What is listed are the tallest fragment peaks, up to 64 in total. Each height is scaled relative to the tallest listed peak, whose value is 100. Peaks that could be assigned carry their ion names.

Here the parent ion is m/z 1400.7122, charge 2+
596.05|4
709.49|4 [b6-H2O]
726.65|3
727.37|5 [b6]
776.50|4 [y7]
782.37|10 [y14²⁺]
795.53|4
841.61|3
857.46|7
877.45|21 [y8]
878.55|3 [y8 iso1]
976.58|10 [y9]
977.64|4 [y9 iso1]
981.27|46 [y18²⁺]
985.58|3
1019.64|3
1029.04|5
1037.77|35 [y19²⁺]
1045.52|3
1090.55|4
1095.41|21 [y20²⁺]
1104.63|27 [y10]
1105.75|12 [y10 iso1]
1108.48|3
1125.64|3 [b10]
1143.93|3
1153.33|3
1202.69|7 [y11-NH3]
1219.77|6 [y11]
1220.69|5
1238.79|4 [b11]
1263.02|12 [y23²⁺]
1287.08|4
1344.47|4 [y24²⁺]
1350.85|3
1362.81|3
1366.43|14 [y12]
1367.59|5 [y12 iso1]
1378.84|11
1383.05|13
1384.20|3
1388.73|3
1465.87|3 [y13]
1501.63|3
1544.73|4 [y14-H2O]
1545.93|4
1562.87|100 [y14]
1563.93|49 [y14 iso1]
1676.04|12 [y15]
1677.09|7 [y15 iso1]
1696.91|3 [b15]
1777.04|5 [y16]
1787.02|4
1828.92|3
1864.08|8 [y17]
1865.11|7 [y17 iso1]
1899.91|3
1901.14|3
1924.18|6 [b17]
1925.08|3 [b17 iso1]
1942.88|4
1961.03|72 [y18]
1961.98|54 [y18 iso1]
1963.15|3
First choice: IYGYDDIPSTLPVFDKVTSGQLTDR
Conf.: 99%
Error: +4.7 ppm
Cleavages seen: 16 of 24
Observed mass: 2799.410 Da
Stretches of unproven order: G3-D5, S19-R25

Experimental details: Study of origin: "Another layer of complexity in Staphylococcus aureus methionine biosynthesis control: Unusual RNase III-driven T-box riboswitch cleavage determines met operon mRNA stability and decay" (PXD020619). Material from Staphylococcus aureus subsp. aureus str. Newman was analysed. Experimental condition: strain: Newman; material: cells; medium: chemically defined medium without methionine; treatment: methionine addition after methionine deprivation; dose: 10 mM methionine; time: 60 min after methionine addition; method: Orbitrap Elite, label-free. The enzyme used for digestion was trypsin. Ions fragmented via CID. MS2 resolution: low (0.5 m/z tolerance).